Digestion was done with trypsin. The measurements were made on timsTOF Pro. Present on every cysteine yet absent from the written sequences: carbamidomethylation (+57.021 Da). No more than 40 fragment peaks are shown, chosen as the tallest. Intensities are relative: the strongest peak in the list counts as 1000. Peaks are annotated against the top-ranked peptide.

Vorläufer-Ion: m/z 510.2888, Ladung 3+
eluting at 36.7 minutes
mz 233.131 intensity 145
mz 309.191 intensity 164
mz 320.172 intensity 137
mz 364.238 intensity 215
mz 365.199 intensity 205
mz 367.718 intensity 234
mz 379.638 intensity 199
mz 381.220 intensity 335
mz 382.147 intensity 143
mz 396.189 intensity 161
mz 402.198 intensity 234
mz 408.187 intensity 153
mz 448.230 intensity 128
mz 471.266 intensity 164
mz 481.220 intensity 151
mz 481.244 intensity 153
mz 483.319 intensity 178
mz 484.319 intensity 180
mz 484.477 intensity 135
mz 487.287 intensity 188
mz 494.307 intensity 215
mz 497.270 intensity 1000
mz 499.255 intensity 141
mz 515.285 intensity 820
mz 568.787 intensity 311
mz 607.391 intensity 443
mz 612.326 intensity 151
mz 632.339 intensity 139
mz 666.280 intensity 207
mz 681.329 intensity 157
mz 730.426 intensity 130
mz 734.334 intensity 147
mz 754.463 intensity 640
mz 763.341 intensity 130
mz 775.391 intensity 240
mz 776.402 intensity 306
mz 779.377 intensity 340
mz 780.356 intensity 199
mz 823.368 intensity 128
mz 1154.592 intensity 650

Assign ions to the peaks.
| m/z | ion |
|---|---|
| 381.220 | y3+ |
| 494.307 | y4+ |
| 607.391 | y5+ |
| 754.463 | y6+ |
| 402.198 | b4+ |
| 515.285 | b5+ |
| 612.326 | b6+ |
| 775.391 | b7+ |
| 497.270 | b5-H2O+ |
| 487.287 | a5+ |

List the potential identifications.
1. DGTKIPYFLIHPK	99%

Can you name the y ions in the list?
y3, y4, y5 and y6.

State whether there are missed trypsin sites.
1, located after K4.

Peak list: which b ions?
b4, b5, b6 and b7.